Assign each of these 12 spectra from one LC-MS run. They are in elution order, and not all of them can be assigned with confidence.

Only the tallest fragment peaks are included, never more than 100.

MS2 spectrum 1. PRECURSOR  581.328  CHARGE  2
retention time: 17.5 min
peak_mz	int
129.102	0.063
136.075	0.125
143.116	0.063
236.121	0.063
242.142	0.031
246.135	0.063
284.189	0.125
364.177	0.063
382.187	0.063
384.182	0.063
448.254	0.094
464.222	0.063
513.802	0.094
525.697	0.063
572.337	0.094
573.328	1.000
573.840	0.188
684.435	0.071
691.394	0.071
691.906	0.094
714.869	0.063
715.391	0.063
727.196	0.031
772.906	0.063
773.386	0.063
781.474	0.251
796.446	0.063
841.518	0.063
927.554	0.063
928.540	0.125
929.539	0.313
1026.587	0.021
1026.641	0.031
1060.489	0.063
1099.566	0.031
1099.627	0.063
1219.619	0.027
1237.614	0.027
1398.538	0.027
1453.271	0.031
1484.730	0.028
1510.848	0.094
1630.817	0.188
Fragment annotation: no assignments
Candidate: not identified

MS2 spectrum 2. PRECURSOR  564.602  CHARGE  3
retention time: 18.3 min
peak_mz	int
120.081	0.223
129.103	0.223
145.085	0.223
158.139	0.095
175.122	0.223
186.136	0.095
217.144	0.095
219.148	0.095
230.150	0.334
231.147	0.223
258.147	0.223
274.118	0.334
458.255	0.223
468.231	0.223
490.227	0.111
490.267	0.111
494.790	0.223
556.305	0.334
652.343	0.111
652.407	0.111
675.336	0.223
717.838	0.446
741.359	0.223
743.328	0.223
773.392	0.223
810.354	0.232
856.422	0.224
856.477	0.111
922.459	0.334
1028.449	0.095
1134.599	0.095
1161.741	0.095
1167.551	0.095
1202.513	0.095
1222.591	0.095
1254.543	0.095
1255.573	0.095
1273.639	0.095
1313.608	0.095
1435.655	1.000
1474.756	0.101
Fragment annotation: no assignments
Candidate: no confident match

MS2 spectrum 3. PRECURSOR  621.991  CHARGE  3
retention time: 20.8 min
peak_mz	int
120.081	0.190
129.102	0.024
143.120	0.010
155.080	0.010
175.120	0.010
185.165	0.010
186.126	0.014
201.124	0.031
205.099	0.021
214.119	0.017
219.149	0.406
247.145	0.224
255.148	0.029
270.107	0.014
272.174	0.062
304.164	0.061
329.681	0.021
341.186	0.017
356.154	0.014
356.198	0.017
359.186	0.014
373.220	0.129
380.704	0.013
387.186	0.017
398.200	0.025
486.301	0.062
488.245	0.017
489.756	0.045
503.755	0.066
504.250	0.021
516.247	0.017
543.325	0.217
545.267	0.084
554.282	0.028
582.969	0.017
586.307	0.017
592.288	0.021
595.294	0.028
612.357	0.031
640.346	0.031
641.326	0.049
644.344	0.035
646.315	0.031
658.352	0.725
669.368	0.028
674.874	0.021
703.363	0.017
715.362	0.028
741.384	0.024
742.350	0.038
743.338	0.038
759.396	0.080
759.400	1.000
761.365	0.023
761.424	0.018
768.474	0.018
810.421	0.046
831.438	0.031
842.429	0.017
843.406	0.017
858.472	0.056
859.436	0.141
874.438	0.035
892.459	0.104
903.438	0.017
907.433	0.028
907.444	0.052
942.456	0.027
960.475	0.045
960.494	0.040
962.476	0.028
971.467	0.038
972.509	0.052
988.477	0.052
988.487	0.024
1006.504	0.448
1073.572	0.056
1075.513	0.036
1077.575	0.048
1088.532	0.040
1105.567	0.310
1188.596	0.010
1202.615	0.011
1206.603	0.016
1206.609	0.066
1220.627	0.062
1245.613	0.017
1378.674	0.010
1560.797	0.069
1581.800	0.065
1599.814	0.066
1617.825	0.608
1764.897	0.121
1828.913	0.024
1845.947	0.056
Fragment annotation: no assignments
Candidate: unidentified

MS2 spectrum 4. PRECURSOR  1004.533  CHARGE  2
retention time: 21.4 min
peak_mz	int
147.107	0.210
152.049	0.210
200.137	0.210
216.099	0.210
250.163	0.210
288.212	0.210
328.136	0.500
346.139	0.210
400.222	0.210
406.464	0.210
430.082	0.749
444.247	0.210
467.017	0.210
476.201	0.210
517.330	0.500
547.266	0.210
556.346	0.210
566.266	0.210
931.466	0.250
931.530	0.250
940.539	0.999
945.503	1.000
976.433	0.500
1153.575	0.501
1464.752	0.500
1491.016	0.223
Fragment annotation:
y4: 517.330
y10: 1153.575
b5: 556.346
b17^2+: 931.466
Candidate: LSQKVDALTASFDDELKK, possible

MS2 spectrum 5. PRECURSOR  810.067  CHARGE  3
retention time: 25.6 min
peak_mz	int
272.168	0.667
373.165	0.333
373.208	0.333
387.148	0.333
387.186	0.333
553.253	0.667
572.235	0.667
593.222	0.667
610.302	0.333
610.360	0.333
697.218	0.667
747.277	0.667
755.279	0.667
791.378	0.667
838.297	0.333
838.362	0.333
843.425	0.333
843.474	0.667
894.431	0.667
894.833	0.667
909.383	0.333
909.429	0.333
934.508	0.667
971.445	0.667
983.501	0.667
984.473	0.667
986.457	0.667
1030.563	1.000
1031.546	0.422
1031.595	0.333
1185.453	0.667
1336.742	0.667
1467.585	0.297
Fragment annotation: no assignments
Candidate: not identified

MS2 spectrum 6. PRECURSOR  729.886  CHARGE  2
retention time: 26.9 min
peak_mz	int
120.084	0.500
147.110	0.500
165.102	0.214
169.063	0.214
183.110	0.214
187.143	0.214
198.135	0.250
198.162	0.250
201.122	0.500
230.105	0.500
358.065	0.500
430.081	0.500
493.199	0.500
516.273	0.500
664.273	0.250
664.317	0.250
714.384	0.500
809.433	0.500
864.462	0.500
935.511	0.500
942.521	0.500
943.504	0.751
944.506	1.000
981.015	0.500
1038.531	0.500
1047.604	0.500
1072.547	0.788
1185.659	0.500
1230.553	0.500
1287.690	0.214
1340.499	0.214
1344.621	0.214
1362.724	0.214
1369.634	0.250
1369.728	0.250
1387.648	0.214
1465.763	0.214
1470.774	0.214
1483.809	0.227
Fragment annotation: no assignments
Candidate: none found

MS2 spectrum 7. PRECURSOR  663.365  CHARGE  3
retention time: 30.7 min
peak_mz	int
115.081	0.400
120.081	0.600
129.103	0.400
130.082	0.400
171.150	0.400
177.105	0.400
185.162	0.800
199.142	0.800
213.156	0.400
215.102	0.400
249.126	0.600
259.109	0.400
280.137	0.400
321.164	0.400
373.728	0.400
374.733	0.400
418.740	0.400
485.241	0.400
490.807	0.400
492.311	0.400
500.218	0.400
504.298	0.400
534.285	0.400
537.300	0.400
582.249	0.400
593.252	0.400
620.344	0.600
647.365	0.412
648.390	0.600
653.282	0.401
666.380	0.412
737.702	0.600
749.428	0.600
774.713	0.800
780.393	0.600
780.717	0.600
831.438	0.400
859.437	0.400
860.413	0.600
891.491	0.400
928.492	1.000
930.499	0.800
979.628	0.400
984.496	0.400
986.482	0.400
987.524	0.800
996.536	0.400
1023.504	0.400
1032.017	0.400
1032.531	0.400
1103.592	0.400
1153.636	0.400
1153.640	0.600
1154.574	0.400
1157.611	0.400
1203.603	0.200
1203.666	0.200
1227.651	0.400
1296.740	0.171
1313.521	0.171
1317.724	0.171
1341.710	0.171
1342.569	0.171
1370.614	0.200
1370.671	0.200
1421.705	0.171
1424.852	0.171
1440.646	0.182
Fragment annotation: no assignments
Candidate: no confident match

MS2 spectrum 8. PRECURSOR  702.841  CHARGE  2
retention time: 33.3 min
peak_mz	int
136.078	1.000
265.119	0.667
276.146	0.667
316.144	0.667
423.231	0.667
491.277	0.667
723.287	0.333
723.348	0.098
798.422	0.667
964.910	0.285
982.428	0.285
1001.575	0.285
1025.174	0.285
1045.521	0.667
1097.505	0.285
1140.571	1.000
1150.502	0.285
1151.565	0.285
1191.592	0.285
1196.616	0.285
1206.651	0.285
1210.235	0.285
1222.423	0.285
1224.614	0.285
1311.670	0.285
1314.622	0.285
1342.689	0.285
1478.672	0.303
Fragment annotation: no assignments
Candidate: no confident match

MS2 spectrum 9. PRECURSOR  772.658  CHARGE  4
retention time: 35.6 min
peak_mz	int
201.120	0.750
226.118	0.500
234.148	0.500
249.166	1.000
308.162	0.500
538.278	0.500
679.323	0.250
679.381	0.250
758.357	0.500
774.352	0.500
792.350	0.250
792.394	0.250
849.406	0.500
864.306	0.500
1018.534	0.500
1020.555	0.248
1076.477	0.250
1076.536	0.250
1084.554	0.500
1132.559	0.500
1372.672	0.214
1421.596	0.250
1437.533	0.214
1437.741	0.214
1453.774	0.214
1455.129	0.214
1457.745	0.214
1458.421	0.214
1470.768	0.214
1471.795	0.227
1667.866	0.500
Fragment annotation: no assignments
Candidate: no confident match

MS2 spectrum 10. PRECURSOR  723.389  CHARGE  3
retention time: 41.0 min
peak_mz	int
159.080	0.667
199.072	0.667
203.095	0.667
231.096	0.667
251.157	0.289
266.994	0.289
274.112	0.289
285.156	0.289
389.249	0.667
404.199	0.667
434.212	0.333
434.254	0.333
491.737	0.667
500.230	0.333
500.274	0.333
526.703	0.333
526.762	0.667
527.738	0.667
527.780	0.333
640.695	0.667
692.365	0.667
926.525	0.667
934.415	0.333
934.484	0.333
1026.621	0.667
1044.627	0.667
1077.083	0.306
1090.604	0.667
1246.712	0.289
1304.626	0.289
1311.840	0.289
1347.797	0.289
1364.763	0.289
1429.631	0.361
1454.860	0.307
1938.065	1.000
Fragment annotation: no assignments
Candidate: unidentified

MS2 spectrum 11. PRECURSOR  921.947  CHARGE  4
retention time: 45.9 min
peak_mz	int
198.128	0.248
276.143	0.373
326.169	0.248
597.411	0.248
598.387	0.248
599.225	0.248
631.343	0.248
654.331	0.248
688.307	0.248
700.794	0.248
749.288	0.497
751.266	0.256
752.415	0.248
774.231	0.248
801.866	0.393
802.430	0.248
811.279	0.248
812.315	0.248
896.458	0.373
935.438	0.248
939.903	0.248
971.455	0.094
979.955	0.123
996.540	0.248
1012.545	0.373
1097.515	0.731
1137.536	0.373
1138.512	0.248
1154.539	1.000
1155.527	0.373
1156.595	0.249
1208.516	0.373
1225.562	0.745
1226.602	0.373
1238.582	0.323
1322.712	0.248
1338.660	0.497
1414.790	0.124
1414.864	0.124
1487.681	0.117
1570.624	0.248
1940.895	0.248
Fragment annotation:
y8: 896.458
y10 +NS: 1097.515
y11 +G: 1154.539
y12 +A: 1225.562
y13 +L: 1338.660
internal-PPSSDD: 599.225
Candidate: FQPPSSDDPDPHTEVIDVVSAILAGNSGSIFTDTR, possible

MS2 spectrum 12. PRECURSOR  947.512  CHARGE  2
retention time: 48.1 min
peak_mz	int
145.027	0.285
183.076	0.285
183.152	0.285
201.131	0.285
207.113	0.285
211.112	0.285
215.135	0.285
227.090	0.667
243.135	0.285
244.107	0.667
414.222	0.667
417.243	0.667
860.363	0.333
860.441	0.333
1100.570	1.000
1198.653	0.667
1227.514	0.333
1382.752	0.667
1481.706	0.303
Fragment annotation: no assignments
Candidate: no peptide assigned

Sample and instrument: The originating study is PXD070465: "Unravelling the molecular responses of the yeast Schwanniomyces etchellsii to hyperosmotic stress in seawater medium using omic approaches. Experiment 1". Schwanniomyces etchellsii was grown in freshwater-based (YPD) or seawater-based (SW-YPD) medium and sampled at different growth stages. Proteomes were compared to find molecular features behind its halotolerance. Sample conditions: organism: Schwanniomyces etchellsii; strain: CECT 11406; material: yeast cells. The digestion used trypsin. Instrument of acquisition: TripleTOF 6600+.